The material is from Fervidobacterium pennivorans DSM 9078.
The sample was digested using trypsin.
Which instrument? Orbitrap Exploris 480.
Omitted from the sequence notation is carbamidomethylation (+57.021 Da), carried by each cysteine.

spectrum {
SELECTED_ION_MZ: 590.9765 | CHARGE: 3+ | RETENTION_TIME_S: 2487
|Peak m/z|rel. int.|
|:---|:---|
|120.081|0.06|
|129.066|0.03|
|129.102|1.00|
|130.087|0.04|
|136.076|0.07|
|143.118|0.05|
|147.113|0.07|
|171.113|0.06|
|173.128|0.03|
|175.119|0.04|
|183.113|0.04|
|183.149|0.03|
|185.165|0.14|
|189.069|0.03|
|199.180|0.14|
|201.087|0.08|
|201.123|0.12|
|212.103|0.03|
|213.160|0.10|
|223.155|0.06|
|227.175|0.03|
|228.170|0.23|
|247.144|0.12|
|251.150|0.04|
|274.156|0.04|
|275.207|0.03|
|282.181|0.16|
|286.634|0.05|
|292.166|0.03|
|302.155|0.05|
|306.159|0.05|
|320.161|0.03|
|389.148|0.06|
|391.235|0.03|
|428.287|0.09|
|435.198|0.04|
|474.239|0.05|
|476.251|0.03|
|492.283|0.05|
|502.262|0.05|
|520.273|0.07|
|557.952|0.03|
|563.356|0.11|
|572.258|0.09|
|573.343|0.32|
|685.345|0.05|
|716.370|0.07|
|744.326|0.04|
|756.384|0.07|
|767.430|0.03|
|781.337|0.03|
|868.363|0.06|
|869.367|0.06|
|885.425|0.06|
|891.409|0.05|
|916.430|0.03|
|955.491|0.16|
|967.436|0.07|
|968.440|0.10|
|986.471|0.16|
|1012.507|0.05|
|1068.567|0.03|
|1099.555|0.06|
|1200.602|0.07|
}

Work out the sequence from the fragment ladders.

With m/z 590.9765 and charge 3+, the precursor has a neutral mass of 1769.908 Da.

y fragments, read from the C-terminus, starting with one water and one proton (19.018):
y1 175.119: +156.101 = R
y2 306.159: +131.040 = M
y3 435.198: +129.039 = E
y4 572.258: +137.060 = H
y5 685.345: +113.087 = L/I
y6 756.384: +71.039 = A
y7 885.425: +129.041 = E
y8 986.471: +101.046 = T
y9 1099.555: +113.084 = L/I
y10 1200.602: +101.047 = T
Final y -> MH+: 570.31 = unidentified residues

So far the sequence reads (570.31 Da)TLTEALHEMR, with masses in place of the unread parts. I and L are not distinguished.

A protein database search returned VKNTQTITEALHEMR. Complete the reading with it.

- VKNTQ: calculated 570.313, observed 570.31
Peptide mass: 1769.909 Da (calculated).

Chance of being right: 99%
Annotation: 175.119 y1, 228.170 b2, 286.634 y4^2+, 306.159 y2, 435.198 y3, 557.952 y14^3+, 572.258 y4, 685.345 y5, 756.384 y6, 885.425 y7, 986.471 y8, 1068.567 b10-18, 1099.555 y9, 1200.602 y10